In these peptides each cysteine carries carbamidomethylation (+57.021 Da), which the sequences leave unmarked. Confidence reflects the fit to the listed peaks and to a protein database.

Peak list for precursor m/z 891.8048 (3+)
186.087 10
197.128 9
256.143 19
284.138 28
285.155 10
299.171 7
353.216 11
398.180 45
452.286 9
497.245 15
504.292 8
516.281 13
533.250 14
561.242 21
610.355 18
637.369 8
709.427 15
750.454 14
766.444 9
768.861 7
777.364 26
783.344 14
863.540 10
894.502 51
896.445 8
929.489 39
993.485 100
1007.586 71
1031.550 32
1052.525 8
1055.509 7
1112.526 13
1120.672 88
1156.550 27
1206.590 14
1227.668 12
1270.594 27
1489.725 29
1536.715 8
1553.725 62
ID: KEPVGVVGQIIPWNYPIMM(ox)TAWK
Probability: 70%
Also possible: KEPVGVVGQIIPWNYPIM(ox)MTAWK 30%
Positional isomers that this scan does not fully resolve.
Protein match: Aldehyde dehydrogenase domain-containing protein (A0A7M7QWC3) | Location: 146-168 | Taxon: Nasonia vitripennis
Fragment assignments (first sequence): y6 = 783.344; y7 = 896.445; y8 = 993.485; y8^2 = 497.245; y9 = 1156.550; y10 = 1270.594; y12 = 1553.725; y12^2 = 777.364; b5^2 = 256.143; b6 = 610.355; b7 = 709.427; b8 = 766.444; b9 = 894.502; b10 = 1007.586; b10^2 = 504.292; b11 = 1120.672; y8-CH4SO = 929.489; y10-CH4SO = 1206.590; y12-CH4SO = 1489.725; y12-NH3 = 1536.715; y12-NH3^2 = 768.861; int GQ = 186.087; int PV = 197.128; int PW = 284.138; int VGQ = 285.155; int GQI = 299.171; int PVGV = 353.216; int PWN = 398.180; int QIIP = 452.286; int PWNY = 561.242

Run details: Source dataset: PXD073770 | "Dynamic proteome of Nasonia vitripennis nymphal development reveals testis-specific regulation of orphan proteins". Sample species: Nasonia vitripennis. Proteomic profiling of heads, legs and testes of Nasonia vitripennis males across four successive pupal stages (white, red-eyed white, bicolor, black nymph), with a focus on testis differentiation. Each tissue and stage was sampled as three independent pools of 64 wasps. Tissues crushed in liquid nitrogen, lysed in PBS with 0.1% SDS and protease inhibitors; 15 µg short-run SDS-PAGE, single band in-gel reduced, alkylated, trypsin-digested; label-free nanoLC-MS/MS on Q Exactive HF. The peptides come from proteins digested with trypsin. Measured on Q Exactive HF.